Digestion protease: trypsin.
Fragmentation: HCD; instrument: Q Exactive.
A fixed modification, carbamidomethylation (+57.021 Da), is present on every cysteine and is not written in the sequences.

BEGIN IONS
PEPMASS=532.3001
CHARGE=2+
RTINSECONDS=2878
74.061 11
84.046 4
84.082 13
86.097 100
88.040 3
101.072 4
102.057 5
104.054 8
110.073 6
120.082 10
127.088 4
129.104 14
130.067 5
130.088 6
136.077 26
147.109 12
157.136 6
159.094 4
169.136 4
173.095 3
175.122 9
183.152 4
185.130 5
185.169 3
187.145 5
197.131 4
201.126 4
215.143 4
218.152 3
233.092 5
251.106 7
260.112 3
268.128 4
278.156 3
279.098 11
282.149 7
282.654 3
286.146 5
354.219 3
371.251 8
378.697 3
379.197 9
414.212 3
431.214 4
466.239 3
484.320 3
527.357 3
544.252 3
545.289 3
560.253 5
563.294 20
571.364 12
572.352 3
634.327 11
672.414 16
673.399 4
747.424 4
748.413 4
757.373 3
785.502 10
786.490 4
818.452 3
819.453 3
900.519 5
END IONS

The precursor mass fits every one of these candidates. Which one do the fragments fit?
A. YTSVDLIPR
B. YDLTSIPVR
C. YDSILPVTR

The answer is B, YDLTSIPVR. The matched b and y ions number 2 for A, 7 for B and 4 for C.

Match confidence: high
Peaks accounted for: 74.061 = imm T, 86.097 = imm L/I, 88.040 = imm D, 136.077 = imm Y, 169.136 = internal PV-28, 175.122 = y1, 187.145 = internal LT-28, 197.131 = internal PV, 201.126 = internal SI, 215.143 = internal LT, 251.106 = a2, 279.098 = b2, 354.219 = y3-17, 371.251 = y3, 484.320 = y4, 571.364 = y5, 672.414 = y6, 785.502 = y7, 900.519 = y8